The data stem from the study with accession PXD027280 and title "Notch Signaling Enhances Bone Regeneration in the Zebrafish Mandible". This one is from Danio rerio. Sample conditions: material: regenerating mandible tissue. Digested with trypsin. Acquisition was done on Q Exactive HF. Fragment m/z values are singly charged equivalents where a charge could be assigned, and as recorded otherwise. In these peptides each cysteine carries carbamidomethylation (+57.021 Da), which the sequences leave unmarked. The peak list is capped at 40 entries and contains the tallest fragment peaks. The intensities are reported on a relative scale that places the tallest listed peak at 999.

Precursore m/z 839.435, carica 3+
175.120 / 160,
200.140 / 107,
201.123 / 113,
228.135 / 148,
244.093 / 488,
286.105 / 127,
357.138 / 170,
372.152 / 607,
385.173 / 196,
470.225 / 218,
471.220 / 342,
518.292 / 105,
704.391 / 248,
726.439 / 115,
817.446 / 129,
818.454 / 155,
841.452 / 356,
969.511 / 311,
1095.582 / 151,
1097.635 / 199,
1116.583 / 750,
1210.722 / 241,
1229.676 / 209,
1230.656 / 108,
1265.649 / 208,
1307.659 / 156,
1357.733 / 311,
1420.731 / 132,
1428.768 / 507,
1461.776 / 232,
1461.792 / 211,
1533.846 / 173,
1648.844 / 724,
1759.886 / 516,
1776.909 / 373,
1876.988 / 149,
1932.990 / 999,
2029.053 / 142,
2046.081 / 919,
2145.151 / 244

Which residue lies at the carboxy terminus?
R = arginine.

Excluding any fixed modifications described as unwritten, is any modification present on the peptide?
No modification to report.

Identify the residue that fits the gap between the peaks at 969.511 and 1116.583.
The gap equals 147.072 and corresponds to phenylalanine (F), which has a residue mass of 147.068.

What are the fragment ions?
- y1, 175.12
- internal QV-CO, 200.14
- internal QV, 228.14
- b2, 244.09
- b3, 372.15
- b4, 471.22
- y4, 518.29
- y6, 704.39
- y7, 841.45
- y8, 969.51
- y9, 1116.58
- y10, 1229.68
- y11, 1357.73
- y12, 1428.77
- y14, 1648.84
- y15-NH3, 1759.89
- y15, 1776.91
- y17, 1932.99
- y18-NH3, 2029.05
- y18, 2046.08
- y19, 2145.15

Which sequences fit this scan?
DQQVLGVQGYAQLFQHSVETLR
Match probability: 0.99